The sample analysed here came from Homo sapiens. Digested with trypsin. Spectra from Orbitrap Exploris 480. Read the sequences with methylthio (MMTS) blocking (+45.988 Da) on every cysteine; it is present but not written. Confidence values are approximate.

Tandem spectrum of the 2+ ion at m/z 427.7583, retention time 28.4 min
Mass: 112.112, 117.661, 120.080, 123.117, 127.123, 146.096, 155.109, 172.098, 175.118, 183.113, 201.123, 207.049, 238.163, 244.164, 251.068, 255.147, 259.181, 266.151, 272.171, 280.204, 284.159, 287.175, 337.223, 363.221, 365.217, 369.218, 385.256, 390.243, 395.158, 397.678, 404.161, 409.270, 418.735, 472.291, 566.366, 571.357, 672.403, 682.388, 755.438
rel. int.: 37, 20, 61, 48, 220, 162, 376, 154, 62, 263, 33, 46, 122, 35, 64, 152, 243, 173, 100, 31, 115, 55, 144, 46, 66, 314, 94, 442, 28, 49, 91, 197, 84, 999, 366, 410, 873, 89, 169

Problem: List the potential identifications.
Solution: VPSVLSPR [95%]

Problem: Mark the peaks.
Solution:
y1: 175.118
y2-NH3: 255.147
b3-H2O: 266.151
y2: 272.171
b3: 284.159
b4-H2O: 365.217
y7-H2O++: 369.218
y4: 472.291
y5: 571.357
y7: 755.438

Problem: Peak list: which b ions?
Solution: b3.

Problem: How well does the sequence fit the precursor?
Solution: The computed m/z is 427.7584; the error is therefore -0.1 ppm.

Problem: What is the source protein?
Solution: Nidogen-1 (NID1, P14543), residues 328 to 335.

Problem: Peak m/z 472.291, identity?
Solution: m/z 472.291: y4, the last 4 residues (LSPR), charge 1+.